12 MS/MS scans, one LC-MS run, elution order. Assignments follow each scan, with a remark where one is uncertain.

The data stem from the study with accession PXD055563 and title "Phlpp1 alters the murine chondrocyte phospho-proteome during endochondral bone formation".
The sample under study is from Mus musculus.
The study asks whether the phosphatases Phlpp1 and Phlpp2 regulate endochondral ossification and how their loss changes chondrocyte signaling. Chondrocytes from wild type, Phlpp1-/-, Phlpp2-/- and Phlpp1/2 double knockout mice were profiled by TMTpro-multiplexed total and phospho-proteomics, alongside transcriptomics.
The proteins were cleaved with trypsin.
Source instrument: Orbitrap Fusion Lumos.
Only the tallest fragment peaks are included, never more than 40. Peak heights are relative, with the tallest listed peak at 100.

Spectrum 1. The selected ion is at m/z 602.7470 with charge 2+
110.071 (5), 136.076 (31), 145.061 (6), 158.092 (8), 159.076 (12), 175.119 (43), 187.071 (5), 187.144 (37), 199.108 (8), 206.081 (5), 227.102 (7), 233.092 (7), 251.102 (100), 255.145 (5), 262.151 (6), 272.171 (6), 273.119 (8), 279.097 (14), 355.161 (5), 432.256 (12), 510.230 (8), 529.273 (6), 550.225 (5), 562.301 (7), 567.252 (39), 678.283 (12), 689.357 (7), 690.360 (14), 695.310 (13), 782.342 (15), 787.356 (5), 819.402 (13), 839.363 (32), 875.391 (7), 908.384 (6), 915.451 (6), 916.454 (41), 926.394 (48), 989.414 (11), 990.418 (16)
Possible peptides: no confident match

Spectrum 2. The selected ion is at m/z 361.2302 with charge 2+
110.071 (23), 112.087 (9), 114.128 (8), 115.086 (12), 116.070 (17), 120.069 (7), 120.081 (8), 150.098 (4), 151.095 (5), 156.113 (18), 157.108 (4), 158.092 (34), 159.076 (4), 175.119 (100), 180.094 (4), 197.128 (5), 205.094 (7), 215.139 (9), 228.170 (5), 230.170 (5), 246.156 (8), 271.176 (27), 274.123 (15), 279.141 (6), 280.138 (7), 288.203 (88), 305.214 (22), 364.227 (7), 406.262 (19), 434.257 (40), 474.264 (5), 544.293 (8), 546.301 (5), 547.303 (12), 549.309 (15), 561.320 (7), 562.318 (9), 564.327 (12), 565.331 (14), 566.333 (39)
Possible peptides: no peptide assigned

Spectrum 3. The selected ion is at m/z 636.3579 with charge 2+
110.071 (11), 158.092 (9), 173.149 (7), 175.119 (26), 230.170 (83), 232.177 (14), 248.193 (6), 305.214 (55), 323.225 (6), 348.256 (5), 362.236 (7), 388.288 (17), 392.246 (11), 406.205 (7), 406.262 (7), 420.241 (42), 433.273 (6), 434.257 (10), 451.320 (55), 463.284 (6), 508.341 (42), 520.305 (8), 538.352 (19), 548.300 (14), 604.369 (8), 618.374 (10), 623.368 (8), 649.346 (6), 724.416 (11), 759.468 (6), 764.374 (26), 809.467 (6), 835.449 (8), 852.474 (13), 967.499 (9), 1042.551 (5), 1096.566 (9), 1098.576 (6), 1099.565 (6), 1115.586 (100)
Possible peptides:
#1 [+304.2071]-GASEDGK[+304.2071] (very likely)
Modified residues: a TMTpro tag on the N-terminus and a TMTpro tag on K7; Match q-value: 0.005
Peak annotations:
mz,ion
305.214,cleaved tag
362.236,b1+
433.273,b2+
451.320,y1+
508.341,y2+
520.305,b3+
623.368,y3+
649.346,b4+
764.374,b5+

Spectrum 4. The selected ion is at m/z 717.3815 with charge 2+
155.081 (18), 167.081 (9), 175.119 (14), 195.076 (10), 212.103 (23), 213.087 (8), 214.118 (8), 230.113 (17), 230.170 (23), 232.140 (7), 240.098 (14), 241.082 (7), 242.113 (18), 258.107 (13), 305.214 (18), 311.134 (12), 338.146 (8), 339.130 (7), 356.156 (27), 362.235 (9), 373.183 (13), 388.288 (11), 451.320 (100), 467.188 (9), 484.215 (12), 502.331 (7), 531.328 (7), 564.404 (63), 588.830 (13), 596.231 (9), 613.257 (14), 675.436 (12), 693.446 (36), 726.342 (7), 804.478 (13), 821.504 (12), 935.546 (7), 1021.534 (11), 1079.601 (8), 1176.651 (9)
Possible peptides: unidentified

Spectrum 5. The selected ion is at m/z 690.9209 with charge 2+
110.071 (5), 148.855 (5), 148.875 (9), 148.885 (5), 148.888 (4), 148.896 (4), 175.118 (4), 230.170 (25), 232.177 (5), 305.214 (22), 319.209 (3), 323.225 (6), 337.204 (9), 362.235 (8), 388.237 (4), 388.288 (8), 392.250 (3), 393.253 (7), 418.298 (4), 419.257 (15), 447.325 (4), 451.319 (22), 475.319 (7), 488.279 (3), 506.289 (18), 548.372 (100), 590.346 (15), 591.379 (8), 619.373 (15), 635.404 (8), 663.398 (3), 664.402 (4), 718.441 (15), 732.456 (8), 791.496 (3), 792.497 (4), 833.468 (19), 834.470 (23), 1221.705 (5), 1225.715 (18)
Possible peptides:
#1 [+304.2071]-NSIVDPK[+304.2071] (very likely)
Modified residues: a TMTpro tag on the N-terminus and a TMTpro tag on K7; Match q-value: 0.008
Peak annotations:
mz,ion
305.214,cleaved tag
419.257,b1+
451.319,y1+
488.279,b2-H2O+
506.289,b2+
548.372,y2+
591.379,a3+
619.373,b3+
663.398,y3+
718.441,b4+
833.468,b5+

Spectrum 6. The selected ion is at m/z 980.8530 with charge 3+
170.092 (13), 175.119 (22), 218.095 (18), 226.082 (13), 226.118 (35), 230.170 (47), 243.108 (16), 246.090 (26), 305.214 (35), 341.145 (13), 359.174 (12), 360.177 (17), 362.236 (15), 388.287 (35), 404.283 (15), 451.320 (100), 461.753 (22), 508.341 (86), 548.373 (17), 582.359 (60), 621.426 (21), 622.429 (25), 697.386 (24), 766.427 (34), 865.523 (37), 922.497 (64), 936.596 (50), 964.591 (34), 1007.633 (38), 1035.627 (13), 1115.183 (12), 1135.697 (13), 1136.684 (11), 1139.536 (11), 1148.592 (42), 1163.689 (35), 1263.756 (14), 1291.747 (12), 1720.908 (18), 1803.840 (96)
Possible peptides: no peptide assigned

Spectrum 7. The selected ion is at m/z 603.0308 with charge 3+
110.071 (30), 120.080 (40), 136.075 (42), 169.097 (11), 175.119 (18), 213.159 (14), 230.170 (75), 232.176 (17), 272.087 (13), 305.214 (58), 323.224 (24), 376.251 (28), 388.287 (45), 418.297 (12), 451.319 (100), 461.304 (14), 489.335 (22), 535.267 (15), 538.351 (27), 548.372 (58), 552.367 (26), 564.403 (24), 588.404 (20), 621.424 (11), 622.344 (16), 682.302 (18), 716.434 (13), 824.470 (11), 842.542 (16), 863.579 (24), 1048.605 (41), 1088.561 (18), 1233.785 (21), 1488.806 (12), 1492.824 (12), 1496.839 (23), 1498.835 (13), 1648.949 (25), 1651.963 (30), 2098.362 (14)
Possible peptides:
#1 [+304.2071]-K[+304.2071]EDFDLK[+304.2071] (long shot)
Peak annotations:
mz,ion
120.080,imm F
305.214,cleaved tag
451.319,y1+
564.403,y2+
622.344,b5++

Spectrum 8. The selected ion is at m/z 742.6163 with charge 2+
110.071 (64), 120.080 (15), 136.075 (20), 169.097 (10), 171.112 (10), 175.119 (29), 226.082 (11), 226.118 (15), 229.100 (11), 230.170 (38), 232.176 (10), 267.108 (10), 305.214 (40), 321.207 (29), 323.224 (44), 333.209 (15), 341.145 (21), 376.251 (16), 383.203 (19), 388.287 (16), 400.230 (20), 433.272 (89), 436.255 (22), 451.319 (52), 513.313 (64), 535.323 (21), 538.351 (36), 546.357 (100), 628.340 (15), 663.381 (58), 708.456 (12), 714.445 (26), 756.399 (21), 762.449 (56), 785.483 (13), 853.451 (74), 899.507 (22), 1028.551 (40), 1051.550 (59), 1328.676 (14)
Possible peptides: no reliable match

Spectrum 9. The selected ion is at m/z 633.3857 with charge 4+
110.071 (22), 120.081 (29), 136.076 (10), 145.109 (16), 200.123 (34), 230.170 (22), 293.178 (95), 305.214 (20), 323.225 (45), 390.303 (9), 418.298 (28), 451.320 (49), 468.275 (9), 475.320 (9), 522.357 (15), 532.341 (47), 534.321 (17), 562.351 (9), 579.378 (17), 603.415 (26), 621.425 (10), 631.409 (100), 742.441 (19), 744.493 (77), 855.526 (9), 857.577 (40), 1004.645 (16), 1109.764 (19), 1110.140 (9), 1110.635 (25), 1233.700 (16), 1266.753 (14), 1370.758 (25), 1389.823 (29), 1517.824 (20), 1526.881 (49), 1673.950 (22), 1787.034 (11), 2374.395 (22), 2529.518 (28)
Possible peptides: none found

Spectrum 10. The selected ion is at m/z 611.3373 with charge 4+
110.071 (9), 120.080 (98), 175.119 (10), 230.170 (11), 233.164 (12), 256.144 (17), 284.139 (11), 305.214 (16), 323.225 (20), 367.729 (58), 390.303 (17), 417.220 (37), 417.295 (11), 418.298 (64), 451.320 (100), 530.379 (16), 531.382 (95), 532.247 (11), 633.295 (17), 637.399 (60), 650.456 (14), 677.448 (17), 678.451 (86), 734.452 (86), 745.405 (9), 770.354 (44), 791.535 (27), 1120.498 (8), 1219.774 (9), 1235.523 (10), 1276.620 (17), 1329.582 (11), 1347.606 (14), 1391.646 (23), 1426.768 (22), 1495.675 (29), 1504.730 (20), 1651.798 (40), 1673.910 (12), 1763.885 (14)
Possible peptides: unassigned

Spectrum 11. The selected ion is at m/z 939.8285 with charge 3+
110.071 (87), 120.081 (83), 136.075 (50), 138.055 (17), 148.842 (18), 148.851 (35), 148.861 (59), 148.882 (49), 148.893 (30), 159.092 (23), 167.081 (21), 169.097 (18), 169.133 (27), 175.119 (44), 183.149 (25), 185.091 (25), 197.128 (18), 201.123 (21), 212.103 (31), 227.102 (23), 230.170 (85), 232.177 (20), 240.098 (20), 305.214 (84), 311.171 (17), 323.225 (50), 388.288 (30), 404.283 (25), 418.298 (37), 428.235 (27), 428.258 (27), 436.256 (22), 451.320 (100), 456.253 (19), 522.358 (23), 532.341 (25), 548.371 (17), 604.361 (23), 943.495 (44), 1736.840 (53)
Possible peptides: no reliable match

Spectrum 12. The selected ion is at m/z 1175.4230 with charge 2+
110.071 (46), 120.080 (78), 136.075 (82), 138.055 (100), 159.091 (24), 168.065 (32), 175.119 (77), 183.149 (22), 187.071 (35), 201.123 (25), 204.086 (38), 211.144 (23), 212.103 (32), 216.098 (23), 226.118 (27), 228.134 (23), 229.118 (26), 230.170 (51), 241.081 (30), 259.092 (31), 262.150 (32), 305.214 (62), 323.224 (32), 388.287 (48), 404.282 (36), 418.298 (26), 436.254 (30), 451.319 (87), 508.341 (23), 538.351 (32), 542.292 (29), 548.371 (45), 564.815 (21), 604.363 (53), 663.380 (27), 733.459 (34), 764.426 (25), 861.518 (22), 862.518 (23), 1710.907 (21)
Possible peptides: no reliable match